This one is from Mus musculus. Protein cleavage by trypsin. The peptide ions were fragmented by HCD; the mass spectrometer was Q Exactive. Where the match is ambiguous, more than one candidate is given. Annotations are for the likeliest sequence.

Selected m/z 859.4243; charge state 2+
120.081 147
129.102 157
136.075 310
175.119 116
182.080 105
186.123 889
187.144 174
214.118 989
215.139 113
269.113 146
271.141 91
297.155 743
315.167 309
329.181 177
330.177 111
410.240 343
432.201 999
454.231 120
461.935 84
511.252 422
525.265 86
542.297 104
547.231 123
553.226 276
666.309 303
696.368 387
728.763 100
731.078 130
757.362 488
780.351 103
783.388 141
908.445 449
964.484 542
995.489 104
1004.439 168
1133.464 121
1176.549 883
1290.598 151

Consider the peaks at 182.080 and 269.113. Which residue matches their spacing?
Gap 87.033: serine (S), residue mass 87.032.

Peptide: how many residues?
14 residues.

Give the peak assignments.
y(1) (182.08); y(2) (269.11); y(3) (511.25); y(7) (964.48); y(9) (1176.55); y(10) (1290.60); b(2) (214.12); b(3) (315.17); b(5) (542.30); b(3)-H2O (297.16); b(4)-H2O (410.24); b(5)-NH3 (525.27); a(2) (186.12); internal TL-CO (187.14); internal TL (215.14); internal TLN (329.18); internal K[GG]S (330.18); internal PNEI (454.23); internal PDPNE (553.23); internal PDPNEI (666.31); internal PNEIK[GG] (696.37); immonium Y (136.08)

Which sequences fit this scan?
NVTLNPDPNEIK[GG]SY
Certainty: 99%

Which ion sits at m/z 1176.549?
Peak m/z 1176.549 -> y(9): the last 9 residues (PDPNEIKSY), charge 1+.

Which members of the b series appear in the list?
b2, b3 and b5.

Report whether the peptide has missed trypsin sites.
No missed sites.

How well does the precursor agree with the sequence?
We calculate m/z 859.4232, so the error is +1.3 ppm.